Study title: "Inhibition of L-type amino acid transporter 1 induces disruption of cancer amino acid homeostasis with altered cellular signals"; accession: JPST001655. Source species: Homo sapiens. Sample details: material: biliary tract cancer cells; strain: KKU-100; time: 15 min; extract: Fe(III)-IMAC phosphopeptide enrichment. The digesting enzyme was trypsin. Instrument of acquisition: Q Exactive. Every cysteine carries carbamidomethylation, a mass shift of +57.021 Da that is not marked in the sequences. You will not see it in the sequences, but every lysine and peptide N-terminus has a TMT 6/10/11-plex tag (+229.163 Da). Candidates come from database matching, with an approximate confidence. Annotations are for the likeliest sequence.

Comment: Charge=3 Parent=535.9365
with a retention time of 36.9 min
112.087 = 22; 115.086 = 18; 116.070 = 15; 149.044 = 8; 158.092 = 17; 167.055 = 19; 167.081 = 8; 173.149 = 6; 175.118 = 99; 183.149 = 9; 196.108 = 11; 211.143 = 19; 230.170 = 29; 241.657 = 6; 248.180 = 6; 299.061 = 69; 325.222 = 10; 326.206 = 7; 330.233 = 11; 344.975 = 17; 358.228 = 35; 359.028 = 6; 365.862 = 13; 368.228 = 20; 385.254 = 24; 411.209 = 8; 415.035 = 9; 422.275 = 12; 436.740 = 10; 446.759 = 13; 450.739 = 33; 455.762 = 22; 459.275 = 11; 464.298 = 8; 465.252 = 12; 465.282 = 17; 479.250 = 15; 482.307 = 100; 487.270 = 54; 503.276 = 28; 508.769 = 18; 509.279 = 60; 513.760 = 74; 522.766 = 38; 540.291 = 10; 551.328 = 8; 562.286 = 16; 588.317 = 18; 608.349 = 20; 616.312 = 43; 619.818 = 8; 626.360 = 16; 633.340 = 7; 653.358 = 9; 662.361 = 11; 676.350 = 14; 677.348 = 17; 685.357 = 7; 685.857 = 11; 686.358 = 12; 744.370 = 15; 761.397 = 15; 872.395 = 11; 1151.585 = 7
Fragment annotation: 112.087 -> immonium R-NH3 | 158.092 -> y1-NH3 | 175.118 -> y1 | 183.149 -> int(PL-CO) | 211.143 -> int(PL) | 230.170 -> intact tag | 241.657 -> y4++ | 330.233 -> a1 | 358.228 -> b1 | 368.228 -> y3-NH3 | 385.254 -> y3 | 446.759 -> y8-H3PO4++ | 450.739 -> b5++ | 459.275 -> a2 | 464.298 -> y4-H2O | 465.282 -> y4-NH3 | 479.250 -> b6++ | 482.307 -> y4 | 487.270 -> b2 | 503.276 -> precursor-H3PO4+++ | 513.760 -> b7-H3PO4++ | 551.328 -> y5-H3PO4 | 562.286 -> b8-H3PO4++ | 588.317 -> a3 | 608.349 -> y6-H3PO4 | 616.312 -> b3 | 744.370 -> b4
Match: QEEQRGS[Phospho]PPLR [99%]
Mods: phosphorylation on S7; Formula: C61[13C]4H110N20[15N]O24P; Precursor error: +0.1 ppm; Bonds covered: 9 of 10; Source protein: Ganglioside-induced differentiation-associated protein 1 (GDAP1, Q8TB36); Position in protein: 5-15; Organism: Homo sapiens; Neutral mass: 1604.788 Da; Order taken from the database: P9-L10